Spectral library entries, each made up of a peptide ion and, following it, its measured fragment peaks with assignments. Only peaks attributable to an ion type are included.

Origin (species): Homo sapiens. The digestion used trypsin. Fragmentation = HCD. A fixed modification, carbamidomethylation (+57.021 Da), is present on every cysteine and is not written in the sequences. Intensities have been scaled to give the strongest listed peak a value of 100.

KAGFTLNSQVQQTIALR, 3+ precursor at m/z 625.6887
(947.499 32) = b9
(928.558 28) = y8
(829.497 100) = y7
(812.470 30) = y7-17
(732.408 20) = b7
(701.436 76) = y6
(618.363 19) = b6
(573.374 52) = y5
(472.326 25) = y4
(359.241 26) = y3
(175.120 16) = y1
(120.081 87) = imm. F
Est. probability: 0.99